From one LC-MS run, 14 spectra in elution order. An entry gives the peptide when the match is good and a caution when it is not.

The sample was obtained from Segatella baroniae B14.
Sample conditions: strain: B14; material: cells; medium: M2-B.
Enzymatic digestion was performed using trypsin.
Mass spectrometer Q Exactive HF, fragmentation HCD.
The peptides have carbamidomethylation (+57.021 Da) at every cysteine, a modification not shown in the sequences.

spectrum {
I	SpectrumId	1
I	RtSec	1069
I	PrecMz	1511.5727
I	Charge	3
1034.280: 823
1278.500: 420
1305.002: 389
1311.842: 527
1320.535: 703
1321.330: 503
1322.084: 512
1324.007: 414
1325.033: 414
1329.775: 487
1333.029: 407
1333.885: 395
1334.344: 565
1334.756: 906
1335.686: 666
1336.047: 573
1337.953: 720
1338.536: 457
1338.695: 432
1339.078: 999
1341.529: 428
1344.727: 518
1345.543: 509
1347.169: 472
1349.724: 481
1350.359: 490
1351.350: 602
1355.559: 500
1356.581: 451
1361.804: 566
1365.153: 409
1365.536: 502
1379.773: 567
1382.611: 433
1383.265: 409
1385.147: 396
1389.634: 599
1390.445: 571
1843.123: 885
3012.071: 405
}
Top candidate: not identified

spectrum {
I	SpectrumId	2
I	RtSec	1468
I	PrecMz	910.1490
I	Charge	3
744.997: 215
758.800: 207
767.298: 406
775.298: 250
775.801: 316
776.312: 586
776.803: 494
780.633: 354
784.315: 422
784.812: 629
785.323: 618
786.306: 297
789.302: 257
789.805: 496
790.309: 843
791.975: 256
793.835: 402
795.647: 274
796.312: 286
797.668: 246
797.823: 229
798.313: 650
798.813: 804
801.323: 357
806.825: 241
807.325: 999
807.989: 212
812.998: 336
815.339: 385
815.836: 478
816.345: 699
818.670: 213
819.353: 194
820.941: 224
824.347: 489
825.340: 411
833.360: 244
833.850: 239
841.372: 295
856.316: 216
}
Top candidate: no reliable match

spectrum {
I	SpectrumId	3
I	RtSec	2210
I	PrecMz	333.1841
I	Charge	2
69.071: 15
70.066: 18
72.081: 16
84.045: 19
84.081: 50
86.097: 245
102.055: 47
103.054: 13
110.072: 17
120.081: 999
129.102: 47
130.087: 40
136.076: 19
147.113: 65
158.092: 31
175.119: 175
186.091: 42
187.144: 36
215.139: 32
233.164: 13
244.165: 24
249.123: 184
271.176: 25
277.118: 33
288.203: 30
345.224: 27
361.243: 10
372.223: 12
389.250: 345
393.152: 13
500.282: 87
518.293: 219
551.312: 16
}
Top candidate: FTAAAGK
Match confidence: less likely, 25%
Alternatives: something else [more likely than not, 75%]
Fragment annotation:
mz,ion
84.081,Imm-K-NH3
120.081,Imm-F
129.102,y1-H2O
130.087,y1-NH3
147.113,y1
249.123,b2
500.282,y6-H2O
518.293,y6

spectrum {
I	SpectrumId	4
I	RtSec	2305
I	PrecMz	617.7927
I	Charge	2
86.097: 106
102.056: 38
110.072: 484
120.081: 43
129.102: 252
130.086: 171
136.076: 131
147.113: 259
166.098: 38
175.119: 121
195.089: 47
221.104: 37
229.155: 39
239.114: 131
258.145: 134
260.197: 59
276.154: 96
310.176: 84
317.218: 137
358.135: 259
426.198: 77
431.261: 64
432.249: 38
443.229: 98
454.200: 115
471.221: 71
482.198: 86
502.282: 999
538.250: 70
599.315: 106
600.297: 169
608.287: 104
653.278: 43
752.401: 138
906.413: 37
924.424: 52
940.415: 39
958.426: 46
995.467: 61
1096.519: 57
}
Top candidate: none found

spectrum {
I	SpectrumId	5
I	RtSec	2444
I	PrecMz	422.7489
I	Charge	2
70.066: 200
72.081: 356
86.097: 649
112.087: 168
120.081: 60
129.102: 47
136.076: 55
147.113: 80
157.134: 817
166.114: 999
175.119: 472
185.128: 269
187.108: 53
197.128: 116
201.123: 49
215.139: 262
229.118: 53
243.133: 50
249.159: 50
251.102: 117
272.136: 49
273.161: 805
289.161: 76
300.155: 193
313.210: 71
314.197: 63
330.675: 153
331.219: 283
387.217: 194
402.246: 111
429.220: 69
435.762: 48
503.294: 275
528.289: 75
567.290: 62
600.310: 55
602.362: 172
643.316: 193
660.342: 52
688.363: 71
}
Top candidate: EIVTINR
Match confidence: highly likely, 90%
Modified residues: none
Calculated mass: 843.4814 Da
From protein: Protein QmcA (PBR_2480, D8DZC0)
Order not fixed by the main ion series: E1-I2
Fragment annotation:
mz,ion
72.081,Imm-V
86.097,Imm-L/I
112.087,Imm-R-NH3
175.119,y1
215.139,a2
243.133,b2
272.136,y2-NH3
289.161,y2
402.246,y3
503.294,y4
602.362,y5

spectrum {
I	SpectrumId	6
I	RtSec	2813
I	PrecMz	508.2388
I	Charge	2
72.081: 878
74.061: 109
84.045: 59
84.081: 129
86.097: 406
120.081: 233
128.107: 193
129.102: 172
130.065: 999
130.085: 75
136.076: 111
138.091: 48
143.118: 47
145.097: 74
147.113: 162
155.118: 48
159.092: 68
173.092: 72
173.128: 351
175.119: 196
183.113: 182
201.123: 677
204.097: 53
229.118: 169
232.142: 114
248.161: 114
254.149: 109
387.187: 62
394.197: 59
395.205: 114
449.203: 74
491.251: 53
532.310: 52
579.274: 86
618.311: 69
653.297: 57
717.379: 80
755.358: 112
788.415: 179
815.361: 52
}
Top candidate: no peptide assigned

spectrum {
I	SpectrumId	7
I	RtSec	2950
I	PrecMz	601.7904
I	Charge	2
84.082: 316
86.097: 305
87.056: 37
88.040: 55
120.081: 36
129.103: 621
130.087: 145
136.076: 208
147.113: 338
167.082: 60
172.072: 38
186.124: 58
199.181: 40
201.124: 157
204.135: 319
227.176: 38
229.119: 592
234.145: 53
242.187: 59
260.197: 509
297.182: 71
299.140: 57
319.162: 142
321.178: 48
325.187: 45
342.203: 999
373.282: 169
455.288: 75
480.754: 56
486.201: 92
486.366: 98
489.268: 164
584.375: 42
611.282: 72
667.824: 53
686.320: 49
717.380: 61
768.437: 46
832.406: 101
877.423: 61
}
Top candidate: YYTNATIGDGK
Match confidence: about even, 60%
Alternatives: something else [about even, 40%]
Fragment annotation:
mz,ion
84.082,Imm-K-NH3
86.097,Imm-L/I
87.056,Imm-N
88.040,Imm-D
129.103,y1-H2O
130.087,y1-NH3
136.076,Imm-Y
147.113,y1
186.124,y2-H2O
204.135,y2
299.140,a2
319.162,y3
489.268,y5

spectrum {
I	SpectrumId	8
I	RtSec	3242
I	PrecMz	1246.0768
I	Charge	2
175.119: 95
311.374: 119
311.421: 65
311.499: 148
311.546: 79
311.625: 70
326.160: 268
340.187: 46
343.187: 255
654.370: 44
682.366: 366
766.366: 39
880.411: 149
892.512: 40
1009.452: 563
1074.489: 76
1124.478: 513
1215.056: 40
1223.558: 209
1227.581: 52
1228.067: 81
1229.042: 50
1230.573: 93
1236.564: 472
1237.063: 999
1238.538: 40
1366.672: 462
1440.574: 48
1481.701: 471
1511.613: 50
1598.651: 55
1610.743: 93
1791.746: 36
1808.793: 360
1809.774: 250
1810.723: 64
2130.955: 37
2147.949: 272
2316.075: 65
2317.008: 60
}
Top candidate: not identified

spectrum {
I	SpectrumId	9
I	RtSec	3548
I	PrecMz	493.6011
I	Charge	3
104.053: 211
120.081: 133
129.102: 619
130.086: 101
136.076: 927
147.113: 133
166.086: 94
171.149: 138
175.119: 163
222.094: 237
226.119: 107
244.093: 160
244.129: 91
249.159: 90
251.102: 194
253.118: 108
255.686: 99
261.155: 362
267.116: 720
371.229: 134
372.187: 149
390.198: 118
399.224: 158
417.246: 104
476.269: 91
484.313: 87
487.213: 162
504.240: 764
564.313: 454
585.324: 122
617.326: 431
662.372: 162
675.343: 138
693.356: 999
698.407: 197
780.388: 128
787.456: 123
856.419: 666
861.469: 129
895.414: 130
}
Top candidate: not identified
A peptide near this m/z would explain some peaks: IKELVDYLNENK (3+, m/z 493.27): y1 147.113, y2 261.155, b3 371.229, y3 390.198, b4 484.313, y4 504.240, y5 617.326, b6 698.407, y6 780.388, b7 861.469, y7 895.414

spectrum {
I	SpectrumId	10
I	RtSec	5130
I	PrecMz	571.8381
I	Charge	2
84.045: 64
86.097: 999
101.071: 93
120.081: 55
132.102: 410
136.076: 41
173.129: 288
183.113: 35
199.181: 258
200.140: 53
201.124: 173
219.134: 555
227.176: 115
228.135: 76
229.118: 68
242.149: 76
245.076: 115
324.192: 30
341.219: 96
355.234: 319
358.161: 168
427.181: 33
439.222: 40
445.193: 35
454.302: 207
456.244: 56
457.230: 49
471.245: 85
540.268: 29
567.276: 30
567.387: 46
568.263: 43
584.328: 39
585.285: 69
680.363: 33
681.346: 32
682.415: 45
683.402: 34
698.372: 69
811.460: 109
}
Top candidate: LIQVLDELSI
Match confidence: almost certain, 98%
Modified residues: none
Calculated mass: 1141.6594 Da
From protein: ATP-dependent 6-phosphofructokinase (pfkA, D8DW45)
Order not fixed by the main ion series: none
Fragment annotation:
mz,ion
84.045,Imm-E-H2O
86.097,Imm-L/I
101.071,Imm-Q
132.102,y1
199.181,a2
200.140,int QV-CO
201.124,y2-H2O
219.134,y2
227.176,b2
228.135,int QV
229.118,int LD
242.149,int IQ
245.076,int DE
341.219,int IQV
355.234,b3
358.161,int LDE
445.193,int DELS
454.302,b4
456.244,int QVLD
457.230,int VLDE
471.245,int LDEL
567.387,b5
682.415,b6
811.460,b7

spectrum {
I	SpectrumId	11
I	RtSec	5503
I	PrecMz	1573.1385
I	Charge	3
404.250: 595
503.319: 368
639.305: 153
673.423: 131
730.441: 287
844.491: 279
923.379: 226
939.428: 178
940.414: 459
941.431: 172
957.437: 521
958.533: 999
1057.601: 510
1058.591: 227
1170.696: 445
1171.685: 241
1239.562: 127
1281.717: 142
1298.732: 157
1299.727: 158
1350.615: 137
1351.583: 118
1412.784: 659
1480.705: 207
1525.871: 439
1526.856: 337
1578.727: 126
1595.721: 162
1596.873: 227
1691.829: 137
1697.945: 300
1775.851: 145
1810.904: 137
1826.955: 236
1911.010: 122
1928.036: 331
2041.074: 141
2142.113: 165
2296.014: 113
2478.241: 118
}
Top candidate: no confident match

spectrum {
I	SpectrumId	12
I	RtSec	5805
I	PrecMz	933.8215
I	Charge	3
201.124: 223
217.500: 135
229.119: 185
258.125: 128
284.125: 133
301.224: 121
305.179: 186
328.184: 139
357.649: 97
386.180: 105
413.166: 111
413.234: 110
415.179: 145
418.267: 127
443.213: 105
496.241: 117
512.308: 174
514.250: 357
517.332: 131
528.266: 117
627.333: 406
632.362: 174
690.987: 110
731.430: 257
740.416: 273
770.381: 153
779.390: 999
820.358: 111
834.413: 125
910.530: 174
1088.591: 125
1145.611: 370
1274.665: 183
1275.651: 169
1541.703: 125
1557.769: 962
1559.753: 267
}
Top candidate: no confident match

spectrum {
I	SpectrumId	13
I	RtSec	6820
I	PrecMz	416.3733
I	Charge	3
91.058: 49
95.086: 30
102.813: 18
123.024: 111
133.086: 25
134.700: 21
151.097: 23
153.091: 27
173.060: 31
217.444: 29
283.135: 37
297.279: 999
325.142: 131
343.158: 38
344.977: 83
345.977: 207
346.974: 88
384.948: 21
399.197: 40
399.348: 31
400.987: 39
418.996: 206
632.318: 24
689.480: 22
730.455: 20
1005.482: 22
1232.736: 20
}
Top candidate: no peptide assigned

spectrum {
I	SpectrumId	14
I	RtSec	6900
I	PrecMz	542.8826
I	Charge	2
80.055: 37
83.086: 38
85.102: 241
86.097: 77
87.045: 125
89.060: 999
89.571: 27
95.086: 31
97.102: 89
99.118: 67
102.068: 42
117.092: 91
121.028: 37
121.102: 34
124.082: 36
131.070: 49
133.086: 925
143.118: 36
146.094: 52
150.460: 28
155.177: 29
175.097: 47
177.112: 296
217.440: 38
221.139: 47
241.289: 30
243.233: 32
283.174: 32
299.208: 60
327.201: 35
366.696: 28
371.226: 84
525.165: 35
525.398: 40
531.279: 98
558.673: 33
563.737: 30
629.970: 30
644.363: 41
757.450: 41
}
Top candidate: unassigned